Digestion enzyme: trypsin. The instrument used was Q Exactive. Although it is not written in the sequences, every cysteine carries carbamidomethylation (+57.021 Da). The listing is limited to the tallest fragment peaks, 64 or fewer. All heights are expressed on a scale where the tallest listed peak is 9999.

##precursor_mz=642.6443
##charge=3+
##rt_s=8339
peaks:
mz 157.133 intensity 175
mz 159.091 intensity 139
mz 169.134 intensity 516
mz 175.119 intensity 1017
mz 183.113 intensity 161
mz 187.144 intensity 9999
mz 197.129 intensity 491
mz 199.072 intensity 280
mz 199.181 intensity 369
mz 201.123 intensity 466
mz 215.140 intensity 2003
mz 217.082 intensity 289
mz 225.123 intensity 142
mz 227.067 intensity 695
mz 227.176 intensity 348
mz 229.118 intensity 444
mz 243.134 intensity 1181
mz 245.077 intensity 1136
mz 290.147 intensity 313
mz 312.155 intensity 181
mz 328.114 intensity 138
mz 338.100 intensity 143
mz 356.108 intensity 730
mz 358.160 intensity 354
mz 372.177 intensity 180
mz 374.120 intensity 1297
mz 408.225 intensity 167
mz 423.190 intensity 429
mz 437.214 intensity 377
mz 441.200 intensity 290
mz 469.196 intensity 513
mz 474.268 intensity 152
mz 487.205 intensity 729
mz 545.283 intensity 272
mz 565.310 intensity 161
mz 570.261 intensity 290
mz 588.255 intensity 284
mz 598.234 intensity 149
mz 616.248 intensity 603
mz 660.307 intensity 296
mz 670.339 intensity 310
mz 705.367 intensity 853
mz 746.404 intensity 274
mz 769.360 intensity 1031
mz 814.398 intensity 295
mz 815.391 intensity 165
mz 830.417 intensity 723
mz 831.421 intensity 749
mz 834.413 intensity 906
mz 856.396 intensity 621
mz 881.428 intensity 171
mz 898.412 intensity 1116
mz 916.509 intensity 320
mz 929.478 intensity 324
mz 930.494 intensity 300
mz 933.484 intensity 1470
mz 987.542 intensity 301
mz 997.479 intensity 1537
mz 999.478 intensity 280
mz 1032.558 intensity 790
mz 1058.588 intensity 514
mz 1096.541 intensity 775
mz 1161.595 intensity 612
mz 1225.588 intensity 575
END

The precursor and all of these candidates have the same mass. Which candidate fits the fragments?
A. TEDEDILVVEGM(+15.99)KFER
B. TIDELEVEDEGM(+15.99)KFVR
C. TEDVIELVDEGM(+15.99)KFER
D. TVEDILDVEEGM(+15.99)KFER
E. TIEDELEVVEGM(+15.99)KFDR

Candidate E.

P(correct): 99%
Matched peaks:
175.119,y1
290.147,y2
437.214,y3
565.310,y4
769.360,y6
898.412,y7
997.479,y8
1096.541,y9
1225.588,y10
856.396,y14^2
215.140,b2
588.255,b5
705.367,y6-64
834.413,y7-64
933.484,y8-64
1161.595,y10-64
197.129,b2-18
441.200,b4-18
187.144,a2
201.123,internal EV-28
217.082,internal ED-28
225.123,internal IE-18
227.067,internal ED-18
229.118,internal EV
243.134,internal IE
245.077,internal ED
356.108,internal EDE-18
358.160,internal IED
372.177,internal ELE
374.120,internal EDE
487.205,internal IEDE